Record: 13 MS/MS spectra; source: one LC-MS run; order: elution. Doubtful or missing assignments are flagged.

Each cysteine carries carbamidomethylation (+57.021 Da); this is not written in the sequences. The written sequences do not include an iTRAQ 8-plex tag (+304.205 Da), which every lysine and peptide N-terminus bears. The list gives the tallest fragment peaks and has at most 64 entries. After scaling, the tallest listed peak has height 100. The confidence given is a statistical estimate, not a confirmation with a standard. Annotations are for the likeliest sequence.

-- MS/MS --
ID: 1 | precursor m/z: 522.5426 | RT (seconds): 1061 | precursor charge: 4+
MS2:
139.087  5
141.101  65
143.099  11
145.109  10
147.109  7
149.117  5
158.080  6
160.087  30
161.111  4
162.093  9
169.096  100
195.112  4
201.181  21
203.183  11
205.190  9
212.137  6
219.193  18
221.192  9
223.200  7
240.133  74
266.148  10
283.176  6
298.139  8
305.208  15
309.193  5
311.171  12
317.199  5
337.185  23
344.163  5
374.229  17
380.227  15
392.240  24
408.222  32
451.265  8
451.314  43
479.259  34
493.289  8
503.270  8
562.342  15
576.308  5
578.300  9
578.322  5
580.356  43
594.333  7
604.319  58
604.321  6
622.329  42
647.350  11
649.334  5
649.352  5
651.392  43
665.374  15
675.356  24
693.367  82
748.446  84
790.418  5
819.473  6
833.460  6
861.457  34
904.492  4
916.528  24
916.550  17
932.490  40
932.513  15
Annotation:
- y1, 451.31
- y2, 580.36
- y3, 651.39
- y4, 748.45
- y5, 819.47
- y6, 916.53
- b1, 392.24
- b3, 622.33
- b4, 693.37
- b5, 790.42
- b6, 861.46
- b7, 932.49
- y2-H2O, 562.34
- b2-H2O, 503.27
- b3-H2O, 604.32
- b4-H2O, 675.36
- a2, 493.29
- a3, 594.33
- a4, 665.37
- a6, 833.46
- a7, 904.49
- internal-AP-CO, 141.10
- internal-AP, 169.10
- internal-APA, 240.13
- internal-PAP, 266.15
- internal-PAE, 298.14
- internal-APAA, 311.17
- internal-PAAP, 337.19
- internal-PAAPA, 408.22
- internal-PAAPAA, 479.26
- cleaved tag, 305.21
Top candidate: SETAPAAPAAPAPAEK, probability 99%

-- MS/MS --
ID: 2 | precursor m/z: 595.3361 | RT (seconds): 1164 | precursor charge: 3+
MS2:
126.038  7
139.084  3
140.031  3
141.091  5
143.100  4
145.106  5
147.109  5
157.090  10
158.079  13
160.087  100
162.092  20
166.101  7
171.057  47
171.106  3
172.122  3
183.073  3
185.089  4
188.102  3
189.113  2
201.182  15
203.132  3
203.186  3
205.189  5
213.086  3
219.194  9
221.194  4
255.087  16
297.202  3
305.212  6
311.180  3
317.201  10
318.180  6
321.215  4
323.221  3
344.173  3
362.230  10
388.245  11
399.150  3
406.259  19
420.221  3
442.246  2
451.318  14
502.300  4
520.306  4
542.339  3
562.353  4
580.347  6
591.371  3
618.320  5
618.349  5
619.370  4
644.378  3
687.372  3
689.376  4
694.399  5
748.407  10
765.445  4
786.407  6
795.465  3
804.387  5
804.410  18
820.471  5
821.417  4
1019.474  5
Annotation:
- y1, 451.32
- y5, 795.47
- b2, 520.31
- b3, 619.37
- b4, 748.41
- b2-H2O, 502.30
- a3, 591.37
- cleaved tag, 305.21
Top candidate: NTVELQAESGK, probability 85%

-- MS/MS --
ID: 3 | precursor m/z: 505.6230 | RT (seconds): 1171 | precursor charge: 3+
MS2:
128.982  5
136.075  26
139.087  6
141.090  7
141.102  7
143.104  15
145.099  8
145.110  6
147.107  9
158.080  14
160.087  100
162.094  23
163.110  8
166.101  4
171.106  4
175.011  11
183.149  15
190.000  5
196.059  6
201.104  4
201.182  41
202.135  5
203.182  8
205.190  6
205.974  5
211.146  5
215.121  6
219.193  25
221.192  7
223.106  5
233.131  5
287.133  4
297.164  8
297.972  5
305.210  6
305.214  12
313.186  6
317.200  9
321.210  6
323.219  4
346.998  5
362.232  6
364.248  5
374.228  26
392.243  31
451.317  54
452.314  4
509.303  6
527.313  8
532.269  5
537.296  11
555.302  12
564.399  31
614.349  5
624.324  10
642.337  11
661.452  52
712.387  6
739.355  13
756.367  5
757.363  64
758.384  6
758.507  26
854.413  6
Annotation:
- y1, 451.32
- y2, 564.40
- y3, 661.45
- y4, 758.51
- b1, 392.24
- b2, 555.30
- b3, 642.34
- b4, 757.36
- b5, 854.41
- b2-H2O, 537.30
- b3-H2O, 624.32
- b4-H2O, 739.36
- a1, 364.25
- a2, 527.31
- imm(Y), 136.08
- cleaved tag, 305.21
Top candidate: SYSDPPLK, probability 99%

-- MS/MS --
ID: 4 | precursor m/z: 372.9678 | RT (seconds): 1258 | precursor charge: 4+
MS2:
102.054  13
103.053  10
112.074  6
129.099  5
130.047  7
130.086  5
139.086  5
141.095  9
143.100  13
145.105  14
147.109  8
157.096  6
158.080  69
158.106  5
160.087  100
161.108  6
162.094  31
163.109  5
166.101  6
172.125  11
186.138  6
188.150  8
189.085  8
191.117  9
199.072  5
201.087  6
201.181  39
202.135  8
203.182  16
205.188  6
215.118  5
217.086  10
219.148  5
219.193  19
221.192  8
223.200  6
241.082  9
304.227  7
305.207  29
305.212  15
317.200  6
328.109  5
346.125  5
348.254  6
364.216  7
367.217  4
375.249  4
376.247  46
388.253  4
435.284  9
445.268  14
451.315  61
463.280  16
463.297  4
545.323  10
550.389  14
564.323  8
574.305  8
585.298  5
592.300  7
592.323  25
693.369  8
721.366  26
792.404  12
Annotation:
- y1, 451.32
- y2, 550.39
- b1, 376.25
- b2, 463.28
- b3, 592.32
- b4, 721.37
- b5, 792.40
- b2-H2O, 445.27
- b3-H2O, 574.31
- a1, 348.25
- a2, 435.28
- a3, 564.32
- a4, 693.37
- internal-SEE, 346.13
- imm(E), 102.05
- cleaved tag, 305.21
Top candidate: ASEEAFVK, probability 99%

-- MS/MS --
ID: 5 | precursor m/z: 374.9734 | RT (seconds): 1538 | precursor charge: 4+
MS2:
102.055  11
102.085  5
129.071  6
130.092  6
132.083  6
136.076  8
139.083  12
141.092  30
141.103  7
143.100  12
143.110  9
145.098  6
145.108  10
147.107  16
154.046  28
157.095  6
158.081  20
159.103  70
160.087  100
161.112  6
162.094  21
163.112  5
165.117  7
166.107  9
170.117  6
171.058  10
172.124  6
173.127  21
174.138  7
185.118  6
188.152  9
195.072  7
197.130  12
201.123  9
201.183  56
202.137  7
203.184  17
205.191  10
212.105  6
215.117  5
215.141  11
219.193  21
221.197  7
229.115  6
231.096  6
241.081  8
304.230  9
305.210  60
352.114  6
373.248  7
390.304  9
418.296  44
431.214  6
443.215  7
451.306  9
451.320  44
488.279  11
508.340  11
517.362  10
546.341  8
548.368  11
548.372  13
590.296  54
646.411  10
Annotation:
- y1, 451.32
- b1, 418.30
- a1, 390.30
- imm(E), 102.06
Top candidate: IQEELEK, probability 40%; or LQEELEK, probability 40%
Mass alone cannot separate the I and L versions.

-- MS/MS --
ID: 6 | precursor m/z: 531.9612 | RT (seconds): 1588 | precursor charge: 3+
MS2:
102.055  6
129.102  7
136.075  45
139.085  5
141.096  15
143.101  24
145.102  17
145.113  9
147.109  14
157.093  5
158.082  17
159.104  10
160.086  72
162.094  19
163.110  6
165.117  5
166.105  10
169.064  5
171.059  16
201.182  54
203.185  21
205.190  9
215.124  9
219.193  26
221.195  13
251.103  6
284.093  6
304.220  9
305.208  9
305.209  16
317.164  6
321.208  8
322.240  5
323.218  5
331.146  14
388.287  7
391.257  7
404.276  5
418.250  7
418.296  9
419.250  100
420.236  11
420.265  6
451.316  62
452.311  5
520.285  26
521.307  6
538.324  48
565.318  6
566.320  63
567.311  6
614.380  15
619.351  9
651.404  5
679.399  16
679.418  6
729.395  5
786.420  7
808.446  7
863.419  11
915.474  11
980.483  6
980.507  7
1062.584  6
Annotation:
- y1, 451.32
- y2, 614.38
- y3, 729.40
- y4, 786.42
- y5, 915.47
- b1, 419.25
- b2, 566.32
- b3, 679.40
- b4, 808.45
- b6, 980.51
- a1, 391.26
- a2, 538.32
- a3, 651.40
- imm(E), 102.06
- imm(Y), 136.08
- cleaved tag, 305.21
Top candidate: NFIEGDYK, probability 99%

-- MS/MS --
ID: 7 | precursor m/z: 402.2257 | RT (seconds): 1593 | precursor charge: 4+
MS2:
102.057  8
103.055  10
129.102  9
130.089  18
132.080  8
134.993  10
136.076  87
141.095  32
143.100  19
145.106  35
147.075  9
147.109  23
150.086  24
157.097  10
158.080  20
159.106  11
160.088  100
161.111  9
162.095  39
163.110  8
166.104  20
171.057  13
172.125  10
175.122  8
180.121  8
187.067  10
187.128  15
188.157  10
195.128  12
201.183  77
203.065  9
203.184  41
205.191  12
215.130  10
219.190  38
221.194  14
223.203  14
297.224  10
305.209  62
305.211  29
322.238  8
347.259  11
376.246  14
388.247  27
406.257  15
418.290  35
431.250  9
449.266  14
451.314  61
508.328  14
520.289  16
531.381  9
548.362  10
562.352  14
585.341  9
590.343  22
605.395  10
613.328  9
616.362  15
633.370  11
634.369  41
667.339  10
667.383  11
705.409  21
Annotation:
- y1, 451.31
- y3, 667.38
- b1, 406.26
- b3, 634.37
- b4, 705.41
- y2-H2O, 562.35
- b3-H2O, 616.36
- cleaved tag, 305.21
Top candidate: TLDAFSSEK, probability 90%

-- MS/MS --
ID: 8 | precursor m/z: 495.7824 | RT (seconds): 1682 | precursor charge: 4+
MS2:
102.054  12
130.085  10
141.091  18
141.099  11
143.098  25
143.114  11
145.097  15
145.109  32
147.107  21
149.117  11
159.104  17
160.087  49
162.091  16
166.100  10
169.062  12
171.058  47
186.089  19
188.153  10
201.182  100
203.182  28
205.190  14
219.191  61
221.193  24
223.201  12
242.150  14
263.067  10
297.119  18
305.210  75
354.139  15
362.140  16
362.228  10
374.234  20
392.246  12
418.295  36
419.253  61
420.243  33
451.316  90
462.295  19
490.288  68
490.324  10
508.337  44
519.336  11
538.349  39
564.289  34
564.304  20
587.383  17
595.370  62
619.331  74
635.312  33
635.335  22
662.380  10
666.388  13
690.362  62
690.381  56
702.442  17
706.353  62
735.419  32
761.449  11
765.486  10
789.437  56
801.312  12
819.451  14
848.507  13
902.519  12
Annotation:
- y1, 451.32
- y2, 508.34
- y3, 595.37
- b1, 419.25
- b2, 490.29
- b3, 619.33
- b5, 789.44
- b6, 902.52
- y2-H2O, 490.32
- y5-H2O^2, 374.23
- a2, 462.30
- imm(E), 102.05
- cleaved tag, 305.21
Top candidate: NAEAVLQGQGLSGK, probability 90%

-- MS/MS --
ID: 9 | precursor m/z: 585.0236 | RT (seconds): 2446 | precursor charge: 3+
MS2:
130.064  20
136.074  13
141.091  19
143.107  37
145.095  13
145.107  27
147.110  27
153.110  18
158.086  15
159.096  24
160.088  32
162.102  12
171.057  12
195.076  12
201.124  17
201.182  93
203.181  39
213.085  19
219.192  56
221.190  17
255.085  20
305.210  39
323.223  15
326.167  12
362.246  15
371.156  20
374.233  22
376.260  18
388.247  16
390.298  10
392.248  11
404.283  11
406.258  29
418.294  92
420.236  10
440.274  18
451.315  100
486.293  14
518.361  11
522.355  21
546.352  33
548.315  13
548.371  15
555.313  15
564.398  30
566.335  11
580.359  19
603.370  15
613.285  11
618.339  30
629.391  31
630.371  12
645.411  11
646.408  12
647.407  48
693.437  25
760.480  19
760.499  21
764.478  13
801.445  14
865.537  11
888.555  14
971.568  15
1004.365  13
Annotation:
- y1, 451.32
- y2, 580.36
- y3, 693.44
- y4, 764.48
- y5, 865.54
- b1, 418.29
- b2, 546.35
- b3, 647.41
- b4, 760.48
- b5, 888.56
- y4-NH3^2, 374.23
- b3-H2O, 629.39
- b3-NH3, 630.37
- b6-H2O, 971.57
- a1, 390.30
- a2, 518.36
- cleaved tag, 305.21
Top candidate: LQTLQTALEK, probability 99%

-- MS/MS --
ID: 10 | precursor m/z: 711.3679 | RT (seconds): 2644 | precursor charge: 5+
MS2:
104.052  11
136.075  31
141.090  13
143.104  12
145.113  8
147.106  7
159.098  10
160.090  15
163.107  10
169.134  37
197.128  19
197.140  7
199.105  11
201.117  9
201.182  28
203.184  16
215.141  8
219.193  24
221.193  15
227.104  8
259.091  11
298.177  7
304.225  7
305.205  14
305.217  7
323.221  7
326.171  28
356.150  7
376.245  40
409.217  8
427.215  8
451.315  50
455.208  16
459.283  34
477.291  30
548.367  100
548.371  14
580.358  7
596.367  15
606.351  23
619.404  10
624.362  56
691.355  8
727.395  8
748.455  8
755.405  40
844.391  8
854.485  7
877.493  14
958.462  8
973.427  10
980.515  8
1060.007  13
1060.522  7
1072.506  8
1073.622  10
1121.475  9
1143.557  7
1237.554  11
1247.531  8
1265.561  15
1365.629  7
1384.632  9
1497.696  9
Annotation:
- y1, 451.32
- y2, 548.37
- y3, 619.40
- y4, 748.46
- y5, 877.49
- y7, 1073.62
- b1, 376.25
- b2, 477.29
- b3, 624.36
- b4, 755.41
- b5, 854.49
- b16^2, 1060.01
- b2-H2O, 459.28
- b3-H2O, 606.35
- b7-H2O, 980.52
- b11-H2O^2, 727.40
- a3, 596.37
- internal-PV-CO, 169.13
- internal-PV, 197.13
- internal-LT, 215.14
- internal-PE, 227.10
- internal-EE, 259.09
- internal-TPV, 298.18
- internal-PVE, 326.17
- internal-TPVE, 427.22
- imm(M), 104.05
- imm(Y), 136.08
Top candidate: ATFMVGSYGPRPEEYEFLTPVEEAPK, probability 90%

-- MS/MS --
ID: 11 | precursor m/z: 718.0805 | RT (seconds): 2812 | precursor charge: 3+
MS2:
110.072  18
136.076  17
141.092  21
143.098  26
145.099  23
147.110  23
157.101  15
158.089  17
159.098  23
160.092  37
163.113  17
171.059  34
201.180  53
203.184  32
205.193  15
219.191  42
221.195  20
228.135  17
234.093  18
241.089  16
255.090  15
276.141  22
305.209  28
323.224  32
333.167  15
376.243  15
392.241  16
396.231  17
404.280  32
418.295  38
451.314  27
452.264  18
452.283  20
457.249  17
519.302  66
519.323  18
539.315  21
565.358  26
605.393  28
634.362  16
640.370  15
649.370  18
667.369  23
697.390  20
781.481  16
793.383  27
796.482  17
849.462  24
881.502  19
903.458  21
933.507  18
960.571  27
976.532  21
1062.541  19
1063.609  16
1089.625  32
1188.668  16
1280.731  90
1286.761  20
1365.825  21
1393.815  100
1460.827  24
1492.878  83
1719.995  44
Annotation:
- b1, 404.28
- b2, 519.30
- b6, 1280.73
- b7, 1393.82
- b8, 1492.88
- b9^2, 796.48
- b10, 1720.00
- a7, 1365.83
- cleaved tag, 305.21
Top candidate: VDAKEELVVQFGIP, probability 95%

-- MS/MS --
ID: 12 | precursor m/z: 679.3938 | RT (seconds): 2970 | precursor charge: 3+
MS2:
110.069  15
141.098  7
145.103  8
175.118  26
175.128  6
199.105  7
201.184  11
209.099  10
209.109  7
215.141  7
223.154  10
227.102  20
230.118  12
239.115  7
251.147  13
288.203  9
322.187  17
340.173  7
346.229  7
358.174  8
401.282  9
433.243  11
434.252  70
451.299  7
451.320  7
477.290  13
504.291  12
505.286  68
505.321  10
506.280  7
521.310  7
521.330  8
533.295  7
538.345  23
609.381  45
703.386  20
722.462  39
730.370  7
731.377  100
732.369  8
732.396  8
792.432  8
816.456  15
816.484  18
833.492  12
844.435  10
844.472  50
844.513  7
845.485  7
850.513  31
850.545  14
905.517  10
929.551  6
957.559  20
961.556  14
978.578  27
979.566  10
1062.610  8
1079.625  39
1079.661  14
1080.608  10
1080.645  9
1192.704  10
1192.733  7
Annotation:
- y1, 175.12
- y2, 288.20
- y3, 401.28
- y4, 538.35
- y5, 609.38
- y6, 722.46
- y7, 850.51
- y8, 978.58
- y9, 1079.63
- y10, 1192.70
- b1, 434.25
- b2, 505.29
- b4, 731.38
- b5, 844.47
- b6, 957.56
- y4-NH3, 521.31
- y7-NH3, 833.49
- y8-NH3, 961.56
- y9-NH3, 1062.61
- a2, 477.29
- a4, 703.39
- a6, 929.55
- internal-PE-CO, 199.11
- internal-HL-CO, 223.15
- internal-PE, 227.10
- internal-HL, 251.15
- internal-LAH, 322.19
- imm(H), 110.07
Top candidate: EAPELITQQLAHLLR, probability 99%

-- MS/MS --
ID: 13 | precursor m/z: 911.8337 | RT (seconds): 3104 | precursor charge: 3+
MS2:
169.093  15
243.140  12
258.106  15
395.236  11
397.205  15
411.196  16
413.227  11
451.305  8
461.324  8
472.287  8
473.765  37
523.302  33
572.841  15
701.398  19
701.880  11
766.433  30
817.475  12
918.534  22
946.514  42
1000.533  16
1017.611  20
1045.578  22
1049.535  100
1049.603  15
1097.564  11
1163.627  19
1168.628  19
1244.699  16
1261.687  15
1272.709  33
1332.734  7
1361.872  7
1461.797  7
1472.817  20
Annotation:
- y6, 766.43
- y9, 1049.54
- y11, 1261.69
- y12, 1332.73
- y13, 1461.80
- b4, 817.48
- b5, 946.51
- b5^2, 473.77
- b6, 1045.58
- b6^2, 523.30
- b7^2, 572.84
- b8, 1272.71
- b9^2, 701.40
- b10, 1472.82
- a5, 918.53
- internal-QE, 258.11
- internal-LPAD, 397.21
Top candidate: RDQLEVVQEAVLPADIMFSLR, probability 90%

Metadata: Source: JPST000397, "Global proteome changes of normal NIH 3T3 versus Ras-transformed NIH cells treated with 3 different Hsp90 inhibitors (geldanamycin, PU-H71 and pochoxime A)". The sample is from Mus musculus. Sample details: material: cultured fibroblast cells; time: 24 h treatment; medium: DMEM with 10% fetal bovine serum; mixed in run: normal NIH-3T3 and Ras-transformed NIH-3T3 cells treated with vehicle (DMSO), geldanamycin, PU-H71 or pochoxime A. The peptides result from digestion with trypsin. Measured on TripleTOF 5600.